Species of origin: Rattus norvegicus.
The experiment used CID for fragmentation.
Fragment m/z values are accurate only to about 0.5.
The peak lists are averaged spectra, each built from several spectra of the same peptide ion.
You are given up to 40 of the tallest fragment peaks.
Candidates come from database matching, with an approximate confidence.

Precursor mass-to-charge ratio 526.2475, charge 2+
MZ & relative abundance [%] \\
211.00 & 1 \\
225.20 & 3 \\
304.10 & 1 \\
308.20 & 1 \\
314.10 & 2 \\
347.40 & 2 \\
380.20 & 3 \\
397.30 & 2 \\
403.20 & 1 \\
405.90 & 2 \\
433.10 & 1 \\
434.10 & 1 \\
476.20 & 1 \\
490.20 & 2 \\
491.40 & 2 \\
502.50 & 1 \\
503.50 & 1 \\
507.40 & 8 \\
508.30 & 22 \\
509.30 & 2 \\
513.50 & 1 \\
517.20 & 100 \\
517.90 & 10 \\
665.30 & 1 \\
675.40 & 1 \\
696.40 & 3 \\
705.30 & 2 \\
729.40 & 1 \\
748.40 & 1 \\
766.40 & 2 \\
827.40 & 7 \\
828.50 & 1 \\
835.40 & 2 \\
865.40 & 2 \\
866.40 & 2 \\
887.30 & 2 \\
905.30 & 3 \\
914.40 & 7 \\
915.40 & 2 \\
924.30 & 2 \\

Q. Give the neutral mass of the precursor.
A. Result 1050.480 Da; calc: (m/z − 1.00728) × 2.

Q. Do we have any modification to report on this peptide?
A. None.

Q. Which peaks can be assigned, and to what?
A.
* 347.40 = y3
* 696.40 = y6
* 827.40 = y7
* 914.40 = y8
* 225.20 = b2
* 905.30 = b8
* 517.20 = precursor-H2O++
* 828.50 = y7 M+1
* 915.40 = y8 M+1

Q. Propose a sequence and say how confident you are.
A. HSMGYESLK, 99%

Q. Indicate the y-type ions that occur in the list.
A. y3, y6, y7 and y8.

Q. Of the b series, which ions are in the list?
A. b2 and b8.

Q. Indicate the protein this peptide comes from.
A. Neuroserpin (Serpini1, Q9JLD2), residues 74 to 82.

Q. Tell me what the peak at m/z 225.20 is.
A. m/z 225.20 is b2: the first 2 residues (HS), charge 1+.